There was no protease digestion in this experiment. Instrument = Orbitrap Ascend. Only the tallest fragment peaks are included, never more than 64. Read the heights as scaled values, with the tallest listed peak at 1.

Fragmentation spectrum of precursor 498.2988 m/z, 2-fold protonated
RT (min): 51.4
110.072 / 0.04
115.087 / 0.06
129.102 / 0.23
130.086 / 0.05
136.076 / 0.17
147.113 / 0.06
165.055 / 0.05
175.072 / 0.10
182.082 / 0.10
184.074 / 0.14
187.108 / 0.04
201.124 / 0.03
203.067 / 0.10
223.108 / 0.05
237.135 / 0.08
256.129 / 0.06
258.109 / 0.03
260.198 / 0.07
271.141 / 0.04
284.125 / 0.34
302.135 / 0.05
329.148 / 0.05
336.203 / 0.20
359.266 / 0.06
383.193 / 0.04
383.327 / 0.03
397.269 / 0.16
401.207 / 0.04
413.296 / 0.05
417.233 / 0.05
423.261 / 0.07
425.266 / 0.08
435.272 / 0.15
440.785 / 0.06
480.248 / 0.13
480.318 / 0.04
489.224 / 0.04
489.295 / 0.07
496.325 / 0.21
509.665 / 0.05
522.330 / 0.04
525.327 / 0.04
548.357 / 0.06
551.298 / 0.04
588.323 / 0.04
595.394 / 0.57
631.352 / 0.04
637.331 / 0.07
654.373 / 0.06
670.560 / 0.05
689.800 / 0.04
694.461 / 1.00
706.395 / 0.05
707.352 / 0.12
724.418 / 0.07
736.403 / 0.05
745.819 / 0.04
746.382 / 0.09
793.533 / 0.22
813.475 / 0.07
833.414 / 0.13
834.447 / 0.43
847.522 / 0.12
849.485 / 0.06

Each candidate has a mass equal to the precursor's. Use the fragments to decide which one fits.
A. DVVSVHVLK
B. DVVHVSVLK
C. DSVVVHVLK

C, sequence DSVVVHVLK.

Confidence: 99%
Fragment annotation: 147.11 y1 | 260.20 y2 | 359.27 y3 | 496.33 y4 | 595.39 y5 | 694.46 y6 | 793.53 y7 | 397.27 y7 2+ | 440.79 y8 2+ | 203.07 b2 | 302.14 b3 | 401.21 b4 | 637.33 b6 | 736.40 b7 | 849.49 b8 | 129.10 y1-H2O | 130.09 y1-NH3 | 284.13 b3-H2O | 383.19 b4-H2O | 175.07 a2 | 489.30 precursor-H2O 2+ | 187.11 internal-SV | 237.14 internal-VH | 336.20 internal-VVH | 435.27 internal-VVVH | 110.07 H immonium